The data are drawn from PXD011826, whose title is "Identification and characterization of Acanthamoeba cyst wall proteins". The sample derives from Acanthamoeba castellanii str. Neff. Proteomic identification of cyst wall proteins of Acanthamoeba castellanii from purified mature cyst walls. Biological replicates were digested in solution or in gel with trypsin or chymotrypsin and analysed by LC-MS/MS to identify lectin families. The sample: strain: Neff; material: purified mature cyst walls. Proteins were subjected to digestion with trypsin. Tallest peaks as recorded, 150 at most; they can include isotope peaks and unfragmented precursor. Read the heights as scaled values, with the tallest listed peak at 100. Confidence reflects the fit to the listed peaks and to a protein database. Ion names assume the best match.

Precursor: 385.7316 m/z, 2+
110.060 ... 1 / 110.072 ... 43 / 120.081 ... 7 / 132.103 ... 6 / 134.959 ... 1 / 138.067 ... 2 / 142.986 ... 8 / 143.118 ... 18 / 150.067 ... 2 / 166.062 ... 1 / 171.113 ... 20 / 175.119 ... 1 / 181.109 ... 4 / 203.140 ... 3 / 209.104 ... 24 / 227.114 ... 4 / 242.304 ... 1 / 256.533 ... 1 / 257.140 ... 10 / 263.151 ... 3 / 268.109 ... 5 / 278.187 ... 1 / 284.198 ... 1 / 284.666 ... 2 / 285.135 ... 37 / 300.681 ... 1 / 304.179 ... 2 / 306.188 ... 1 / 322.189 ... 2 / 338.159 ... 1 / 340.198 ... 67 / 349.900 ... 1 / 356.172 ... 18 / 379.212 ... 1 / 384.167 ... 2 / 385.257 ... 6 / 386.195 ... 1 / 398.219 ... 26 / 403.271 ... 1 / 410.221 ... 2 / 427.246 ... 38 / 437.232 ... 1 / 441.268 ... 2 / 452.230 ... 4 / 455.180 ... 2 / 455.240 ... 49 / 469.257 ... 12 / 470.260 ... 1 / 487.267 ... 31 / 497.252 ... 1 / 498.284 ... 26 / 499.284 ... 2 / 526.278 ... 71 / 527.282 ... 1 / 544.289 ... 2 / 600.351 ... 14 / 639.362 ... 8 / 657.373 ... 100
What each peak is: 132.103 y1 +L, 203.140 y2 +A, 340.198 y3 +H, 487.267 y4 +F, 600.351 y5 +L, 300.681 y5++, 657.373 y6 +G, 171.113 b2 +LG, 284.198 b3 +L, 284.666 b5++ +FH, 639.362 b6 +A, 322.189 y3-H2O, 469.257 y4-H2O, 143.118 a2, 181.109 int HA-CO, 209.104 int HA, 257.140 int FH-CO, 285.135 int FH, 356.172 int FHA, 398.219 int LFH, 455.240 int GLFH, 110.072 imm. H, 120.081 imm. F, 470.260 y4-H2O iso1
First choice: LGLFHAL (confidence 99%)
Chemical formula: C38H59N9O8
Theoretical neutral mass: 769.4487 Da
Mass error: -0.0 ppm
Cleavages seen: 6 of 6
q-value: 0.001
Order taken from the database: none